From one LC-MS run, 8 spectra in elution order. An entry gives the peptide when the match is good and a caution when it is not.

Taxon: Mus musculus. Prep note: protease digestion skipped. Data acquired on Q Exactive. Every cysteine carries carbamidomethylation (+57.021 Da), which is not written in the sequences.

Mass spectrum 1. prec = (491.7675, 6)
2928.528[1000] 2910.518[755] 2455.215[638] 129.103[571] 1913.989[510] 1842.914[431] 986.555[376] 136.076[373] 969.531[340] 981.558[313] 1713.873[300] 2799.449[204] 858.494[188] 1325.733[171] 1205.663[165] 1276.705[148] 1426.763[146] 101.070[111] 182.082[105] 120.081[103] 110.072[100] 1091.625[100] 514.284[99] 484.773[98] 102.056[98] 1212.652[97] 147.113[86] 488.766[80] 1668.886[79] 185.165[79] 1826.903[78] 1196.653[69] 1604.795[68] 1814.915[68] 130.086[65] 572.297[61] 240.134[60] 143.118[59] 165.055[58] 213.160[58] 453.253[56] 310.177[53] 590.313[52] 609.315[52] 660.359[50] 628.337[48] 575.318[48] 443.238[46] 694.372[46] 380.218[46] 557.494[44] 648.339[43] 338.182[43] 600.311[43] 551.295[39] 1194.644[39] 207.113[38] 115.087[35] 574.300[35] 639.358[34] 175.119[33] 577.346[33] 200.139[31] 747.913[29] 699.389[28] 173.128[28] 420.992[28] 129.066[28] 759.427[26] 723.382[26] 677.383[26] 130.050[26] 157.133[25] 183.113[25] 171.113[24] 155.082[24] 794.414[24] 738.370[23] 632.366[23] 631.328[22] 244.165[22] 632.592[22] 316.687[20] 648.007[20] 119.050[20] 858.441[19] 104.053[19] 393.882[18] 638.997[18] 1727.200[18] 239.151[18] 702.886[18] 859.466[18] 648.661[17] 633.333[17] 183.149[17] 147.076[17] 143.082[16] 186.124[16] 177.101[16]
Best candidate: QKYNVRSMPIRKDDEVQVVRGHYK, 90%
Cleavages seen: 7 of 23
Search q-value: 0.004
Peak assignments:
ion	m/z
y1	147.113
y2	310.177
y5	660.359
y6	759.427
y6²⁺	380.218
y7	858.494
y8	986.555
b5	633.333
b23	2799.449
y1-H2O	129.103
y1-NH3	130.086
y2-NH3²⁺	147.076
y8-NH3	969.531
y10-H2O	1196.653
b2-H2O	239.151
b2-NH3	240.134
b2-H2O²⁺	120.081
b14-H2O	1713.873
b15-H2O	1842.914
b20-H2O²⁺	1212.652
a1	101.070
parent-H2O⁶⁺	488.766
immonium E	102.056
immonium M	104.053
immonium H	110.072
immonium Y	136.076

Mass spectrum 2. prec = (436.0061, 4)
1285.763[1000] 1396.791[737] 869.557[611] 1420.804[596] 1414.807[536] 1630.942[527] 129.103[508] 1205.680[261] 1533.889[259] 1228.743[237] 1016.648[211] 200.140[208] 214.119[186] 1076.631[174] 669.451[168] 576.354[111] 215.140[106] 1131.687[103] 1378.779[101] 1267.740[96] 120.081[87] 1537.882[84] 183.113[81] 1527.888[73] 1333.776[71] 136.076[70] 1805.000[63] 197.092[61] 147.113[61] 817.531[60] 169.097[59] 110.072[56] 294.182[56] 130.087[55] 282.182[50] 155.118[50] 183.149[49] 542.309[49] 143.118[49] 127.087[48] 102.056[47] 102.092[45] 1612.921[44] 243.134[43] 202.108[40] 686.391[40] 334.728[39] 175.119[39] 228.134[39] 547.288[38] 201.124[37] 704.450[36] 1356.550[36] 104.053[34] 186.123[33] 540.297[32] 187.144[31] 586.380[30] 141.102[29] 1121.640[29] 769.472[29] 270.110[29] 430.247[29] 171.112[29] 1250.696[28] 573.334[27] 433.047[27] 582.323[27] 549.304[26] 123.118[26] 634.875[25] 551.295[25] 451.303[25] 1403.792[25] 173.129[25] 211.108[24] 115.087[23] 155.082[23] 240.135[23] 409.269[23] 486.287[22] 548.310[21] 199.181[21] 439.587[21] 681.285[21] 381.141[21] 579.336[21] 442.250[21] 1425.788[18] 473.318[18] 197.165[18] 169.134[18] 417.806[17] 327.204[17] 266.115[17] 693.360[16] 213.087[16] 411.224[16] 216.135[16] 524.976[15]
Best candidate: VNIEGPDAKLKGPKFK, 75% / other, 25%
Peak assignments:
ion	m/z
y1	147.113
y2	294.182
y5	576.354
y6	704.450
y7	817.531
y7²⁺	409.269
y8²⁺	473.318
y10	1131.687
y11	1228.743
y12	1285.763
y13	1414.807
y14	1527.888
b2	214.119
b3	327.204
y1-H2O	129.103
y1-NH3	130.087
y12-NH3²⁺	634.875
y13-H2O	1396.791
b2-NH3	197.092
a2	186.123
int(GPD)	270.110
int(GPKF)	430.247
immonium E	102.056
immonium F	120.081

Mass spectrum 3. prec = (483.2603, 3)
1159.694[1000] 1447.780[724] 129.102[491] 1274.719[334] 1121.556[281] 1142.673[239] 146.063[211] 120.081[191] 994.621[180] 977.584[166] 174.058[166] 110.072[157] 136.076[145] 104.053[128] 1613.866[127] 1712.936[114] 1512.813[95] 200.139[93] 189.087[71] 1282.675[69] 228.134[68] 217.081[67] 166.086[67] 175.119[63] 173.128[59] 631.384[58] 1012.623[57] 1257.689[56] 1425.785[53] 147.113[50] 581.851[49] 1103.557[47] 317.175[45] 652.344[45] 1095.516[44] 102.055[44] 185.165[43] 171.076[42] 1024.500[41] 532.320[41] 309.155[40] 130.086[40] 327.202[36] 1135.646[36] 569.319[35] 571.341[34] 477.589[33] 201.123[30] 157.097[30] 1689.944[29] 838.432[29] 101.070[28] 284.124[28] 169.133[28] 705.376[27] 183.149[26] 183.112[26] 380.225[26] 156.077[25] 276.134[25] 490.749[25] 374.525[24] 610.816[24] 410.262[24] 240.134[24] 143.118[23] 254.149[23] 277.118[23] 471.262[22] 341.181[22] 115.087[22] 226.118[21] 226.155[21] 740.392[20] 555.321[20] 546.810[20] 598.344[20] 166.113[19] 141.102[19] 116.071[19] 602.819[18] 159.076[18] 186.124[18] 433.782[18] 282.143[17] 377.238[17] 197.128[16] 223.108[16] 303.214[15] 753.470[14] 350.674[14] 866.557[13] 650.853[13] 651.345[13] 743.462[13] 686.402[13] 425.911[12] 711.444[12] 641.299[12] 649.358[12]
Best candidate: NLVPGESVYGEKR, 85% / other, 15%
Cleavages seen: 7 of 12
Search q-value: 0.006
Peak assignments:
ion	m/z
y1	175.119
y2	303.214
y5	652.344
y7	838.432
y9	1024.500
y10	1121.556
y10³⁺	374.525
y11²⁺	610.816
b2	228.134
b3	327.202
y4-H2O	471.262
y10-H2O	1103.557
a2	200.139
immonium E	102.055
immonium Y	136.076

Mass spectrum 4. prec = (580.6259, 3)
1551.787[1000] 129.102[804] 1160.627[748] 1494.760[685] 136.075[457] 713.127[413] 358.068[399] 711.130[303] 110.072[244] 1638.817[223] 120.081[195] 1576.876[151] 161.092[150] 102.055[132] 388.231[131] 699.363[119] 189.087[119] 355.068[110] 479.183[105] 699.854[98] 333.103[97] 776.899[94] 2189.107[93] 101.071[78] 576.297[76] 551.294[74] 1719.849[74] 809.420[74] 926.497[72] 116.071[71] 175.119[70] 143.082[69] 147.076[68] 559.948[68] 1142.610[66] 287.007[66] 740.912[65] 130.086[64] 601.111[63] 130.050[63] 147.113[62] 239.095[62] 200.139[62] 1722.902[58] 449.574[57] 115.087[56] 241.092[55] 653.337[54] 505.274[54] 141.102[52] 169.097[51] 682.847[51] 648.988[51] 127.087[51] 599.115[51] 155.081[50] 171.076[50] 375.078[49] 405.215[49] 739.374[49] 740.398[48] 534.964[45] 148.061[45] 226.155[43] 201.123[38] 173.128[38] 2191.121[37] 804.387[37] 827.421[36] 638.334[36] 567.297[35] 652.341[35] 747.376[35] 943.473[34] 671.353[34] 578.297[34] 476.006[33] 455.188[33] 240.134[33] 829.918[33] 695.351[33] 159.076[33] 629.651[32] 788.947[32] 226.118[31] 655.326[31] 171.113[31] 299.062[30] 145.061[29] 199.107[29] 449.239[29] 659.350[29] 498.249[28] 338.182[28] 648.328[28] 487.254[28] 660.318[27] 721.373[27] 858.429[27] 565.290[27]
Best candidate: TSGPGARISSSSFSRVGS, 95%
Cleavages seen: 8 of 17
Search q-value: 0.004
Peak assignments:
ion	m/z
y5	505.274
y6	652.341
y7	739.374
y14²⁺	699.363
y15	1494.760
y16	1551.787
y17	1638.817
b2	189.087
b8	740.398
y2-H2O	145.061
y5-H2O	487.254
y7-H2O	721.373
b2-H2O	171.076
b9-H2O	809.420
b9-H2O²⁺	405.215
a2	161.092
int(PGA)	226.118
immonium F	120.081

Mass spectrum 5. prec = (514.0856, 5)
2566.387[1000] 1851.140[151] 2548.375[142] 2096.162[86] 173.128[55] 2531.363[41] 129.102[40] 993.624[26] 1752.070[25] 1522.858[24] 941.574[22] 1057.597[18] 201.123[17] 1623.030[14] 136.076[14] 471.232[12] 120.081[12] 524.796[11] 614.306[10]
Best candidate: QARDLERERAAANEQLTRAVLR, 60% / other, 40%
Peak assignments:
ion	m/z
y18	2096.162
b4	471.232
parent	2566.387

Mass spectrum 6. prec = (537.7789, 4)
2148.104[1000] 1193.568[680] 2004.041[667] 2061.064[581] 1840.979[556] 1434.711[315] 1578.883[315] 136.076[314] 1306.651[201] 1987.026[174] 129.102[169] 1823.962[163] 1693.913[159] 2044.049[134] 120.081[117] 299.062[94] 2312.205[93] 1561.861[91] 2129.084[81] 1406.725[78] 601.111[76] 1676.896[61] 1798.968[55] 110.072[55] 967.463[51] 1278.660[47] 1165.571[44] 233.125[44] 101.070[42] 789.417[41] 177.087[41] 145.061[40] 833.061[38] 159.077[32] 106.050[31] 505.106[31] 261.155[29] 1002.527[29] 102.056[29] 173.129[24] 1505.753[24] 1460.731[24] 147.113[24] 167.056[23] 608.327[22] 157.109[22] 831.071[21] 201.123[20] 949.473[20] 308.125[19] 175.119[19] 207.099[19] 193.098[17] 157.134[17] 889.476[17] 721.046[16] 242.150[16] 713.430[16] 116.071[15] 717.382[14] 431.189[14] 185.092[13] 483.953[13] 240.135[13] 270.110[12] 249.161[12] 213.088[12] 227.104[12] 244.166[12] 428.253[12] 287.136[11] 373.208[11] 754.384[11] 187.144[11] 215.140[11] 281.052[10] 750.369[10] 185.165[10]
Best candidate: SGYFDERYVLSSRVRTGR, 90%
Cleavages seen: 7 of 17
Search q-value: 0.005
Peak assignments:
ion	m/z
y1	175.119
y12³⁺	483.953
y13	1578.883
y14	1693.913
y15	1840.979
y16	2004.041
y16²⁺	1002.527
y17	2061.064
b2	145.061
b3	308.125
y1-H2O	157.109
y13-NH3	1561.861
y14-NH3	1676.896
y15-NH3	1823.962
y16-NH3	1987.026
y17-NH3	2044.049
parent	2148.104
int(TG)	159.077
int(LS-CO)	173.129
int(LS)	201.123
immonium E	102.056
immonium F	120.081
immonium Y	136.076

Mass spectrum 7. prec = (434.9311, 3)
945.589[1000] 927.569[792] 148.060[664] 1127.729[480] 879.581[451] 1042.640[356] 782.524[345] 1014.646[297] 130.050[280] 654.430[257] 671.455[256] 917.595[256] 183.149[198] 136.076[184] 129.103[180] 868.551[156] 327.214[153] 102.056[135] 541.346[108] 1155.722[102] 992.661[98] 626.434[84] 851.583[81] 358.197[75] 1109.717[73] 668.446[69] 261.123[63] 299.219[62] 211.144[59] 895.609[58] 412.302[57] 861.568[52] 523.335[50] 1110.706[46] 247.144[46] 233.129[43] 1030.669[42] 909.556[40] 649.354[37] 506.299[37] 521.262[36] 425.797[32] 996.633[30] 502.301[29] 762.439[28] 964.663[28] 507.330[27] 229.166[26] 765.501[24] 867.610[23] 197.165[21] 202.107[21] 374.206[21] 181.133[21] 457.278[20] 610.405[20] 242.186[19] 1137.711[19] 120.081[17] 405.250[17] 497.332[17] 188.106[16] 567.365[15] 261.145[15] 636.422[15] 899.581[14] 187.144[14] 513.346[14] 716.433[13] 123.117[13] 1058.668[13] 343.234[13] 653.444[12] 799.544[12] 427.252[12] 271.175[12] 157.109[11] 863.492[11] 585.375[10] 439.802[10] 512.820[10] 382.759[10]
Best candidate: RGILTLKYPIE, 98%
Cleavages seen: 8 of 10
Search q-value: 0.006
Peak assignments:
ion	m/z
y1	148.060
y2	261.145
y3	358.197
y4	521.262
y5	649.354
y6	762.439
y7	863.492
b3	327.214
b5	541.346
b5²⁺	271.175
b6	654.430
b7	782.524
b8	945.589
b9	1042.640
b10	1155.722
y1-H2O	130.050
b5-H2O	523.335
b6-H2O	636.422
b7-NH3	765.501
b7-H2O²⁺	382.759
b8-H2O	927.569
b9-H2O²⁺	512.820
b10-H2O	1137.711
a3	299.219
a6	626.434
a8	917.595
a9	1014.646
a10	1127.729
int(PI-CO)	183.149
int(PI)	211.144
int(YP-CO)	233.129
int(LK)	242.186
int(YP)	261.123
int(TLK)	343.234
int(YPI)	374.206
int(LKY)	405.250
int(LKYP)	502.301
int(TLKY)	506.299
immonium E	102.056
immonium Y	136.076

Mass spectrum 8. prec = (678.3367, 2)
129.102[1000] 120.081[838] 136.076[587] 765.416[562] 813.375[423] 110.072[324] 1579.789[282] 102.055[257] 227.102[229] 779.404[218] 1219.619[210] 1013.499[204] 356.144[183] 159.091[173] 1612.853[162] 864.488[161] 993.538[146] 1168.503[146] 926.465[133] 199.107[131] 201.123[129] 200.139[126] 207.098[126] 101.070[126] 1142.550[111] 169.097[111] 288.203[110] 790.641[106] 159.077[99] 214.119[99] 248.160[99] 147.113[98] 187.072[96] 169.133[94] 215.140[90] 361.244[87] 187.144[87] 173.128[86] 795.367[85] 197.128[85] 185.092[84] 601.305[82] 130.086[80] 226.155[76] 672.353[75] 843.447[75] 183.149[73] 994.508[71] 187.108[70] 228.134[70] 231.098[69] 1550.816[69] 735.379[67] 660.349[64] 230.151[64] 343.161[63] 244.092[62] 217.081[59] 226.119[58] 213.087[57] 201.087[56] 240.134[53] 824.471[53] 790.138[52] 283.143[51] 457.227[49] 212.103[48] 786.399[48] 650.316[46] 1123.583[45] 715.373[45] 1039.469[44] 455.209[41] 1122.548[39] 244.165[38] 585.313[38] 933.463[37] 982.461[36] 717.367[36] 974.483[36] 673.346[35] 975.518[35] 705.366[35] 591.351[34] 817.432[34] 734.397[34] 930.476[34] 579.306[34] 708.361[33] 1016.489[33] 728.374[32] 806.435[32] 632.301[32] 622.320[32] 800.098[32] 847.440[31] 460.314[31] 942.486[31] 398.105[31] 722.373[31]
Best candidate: VNESFGFTADLR, 60% / other, 40%
Peak assignments:
ion	m/z
y2	288.203
y6	722.373
y7	779.404
y8	926.465
y9	1013.499
y10	1142.550
b2	214.119
b3	343.161
y6-NH3	705.366
immonium E	102.055
immonium F	120.081